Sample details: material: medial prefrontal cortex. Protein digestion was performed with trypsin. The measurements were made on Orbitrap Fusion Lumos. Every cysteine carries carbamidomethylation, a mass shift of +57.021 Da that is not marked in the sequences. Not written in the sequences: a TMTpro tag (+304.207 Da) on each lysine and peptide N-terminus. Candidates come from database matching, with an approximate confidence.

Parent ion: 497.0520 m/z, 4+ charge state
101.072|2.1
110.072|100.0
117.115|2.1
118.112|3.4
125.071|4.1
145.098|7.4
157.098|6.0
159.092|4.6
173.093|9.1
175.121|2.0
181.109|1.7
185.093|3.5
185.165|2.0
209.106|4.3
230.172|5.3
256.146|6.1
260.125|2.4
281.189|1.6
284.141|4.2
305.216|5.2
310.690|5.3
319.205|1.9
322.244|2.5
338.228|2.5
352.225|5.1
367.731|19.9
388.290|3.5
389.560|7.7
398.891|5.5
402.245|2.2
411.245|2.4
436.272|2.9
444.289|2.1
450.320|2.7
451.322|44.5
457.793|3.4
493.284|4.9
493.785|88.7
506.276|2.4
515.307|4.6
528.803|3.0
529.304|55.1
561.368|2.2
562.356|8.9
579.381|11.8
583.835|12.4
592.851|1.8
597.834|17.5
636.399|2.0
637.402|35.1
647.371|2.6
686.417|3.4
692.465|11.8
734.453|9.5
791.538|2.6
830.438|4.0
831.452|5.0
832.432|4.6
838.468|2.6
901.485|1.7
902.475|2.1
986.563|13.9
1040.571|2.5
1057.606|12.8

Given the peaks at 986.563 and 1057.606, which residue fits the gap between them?
Here the gap is 71.043, a match for alanine (A) with its residue mass of 71.037.

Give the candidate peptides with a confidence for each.
RIEPADAHVLQK
Posterior probability: 0.99
Close rivals: none

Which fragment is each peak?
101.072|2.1 [immonium Q]
110.072|100.0 [immonium H]
117.115|2.1 [unassigned]
118.112|3.4 [unassigned]
125.071|4.1 [unassigned]
145.098|7.4 [unassigned]
157.098|6.0 [unassigned]
159.092|4.6 [unassigned]
173.093|9.1 [unassigned]
175.121|2.0 [unassigned]
181.109|1.7 [internal-AH-28]
185.093|3.5 [unassigned]
185.165|2.0 [unassigned]
209.106|4.3 [internal-AH]
230.172|5.3 [unassigned]
256.146|6.1 [unassigned]
260.125|2.4 [unassigned]
281.189|1.6 [unassigned]
284.141|4.2 [unassigned]
305.216|5.2 [tag ion]
310.690|5.3 [unassigned]
319.205|1.9 [unassigned]
322.244|2.5 [unassigned]
338.228|2.5 [unassigned]
352.225|5.1 [b3(2+)]
367.731|19.9 [unassigned]
388.290|3.5 [unassigned]
389.560|7.7 [unassigned]
398.891|5.5 [b8(3+)]
402.245|2.2 [unassigned]
411.245|2.4 [unassigned]
436.272|2.9 [b5(2+)]
444.289|2.1 [unassigned]
450.320|2.7 [unassigned]
451.322|44.5 [y1]
457.793|3.4 [unassigned]
493.284|4.9 [unassigned]
493.785|88.7 [b6(2+)]
506.276|2.4 [unassigned]
515.307|4.6 [unassigned]
528.803|3.0 [unassigned]
529.304|55.1 [b7(2+)]
561.368|2.2 [y2-18]
562.356|8.9 [y2-17]
579.381|11.8 [y2]
583.835|12.4 [unassigned]
592.851|1.8 [unassigned]
597.834|17.5 [b8(2+)]
636.399|2.0 [unassigned]
637.402|35.1 [unassigned]
647.371|2.6 [b9(2+)]
686.417|3.4 [b3-17]
692.465|11.8 [y3]
734.453|9.5 [unassigned]
791.538|2.6 [y4]
830.438|4.0 [unassigned]
831.452|5.0 [unassigned]
832.432|4.6 [unassigned]
838.468|2.6 [unassigned]
901.485|1.7 [unassigned]
902.475|2.1 [unassigned]
986.563|13.9 [b6]
1040.571|2.5 [b7-17]
1057.606|12.8 [b7]

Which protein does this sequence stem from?
N-alpha-acetyltransferase 50 (Naa50, Q6PGB6), residues 141 to 152.

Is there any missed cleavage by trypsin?
The chain stayed uncut after R1, which makes 1.

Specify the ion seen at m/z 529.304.
Ion b7(2+) is the peak at m/z 529.304: the first 7 residues (RIEPADA), charge 2+.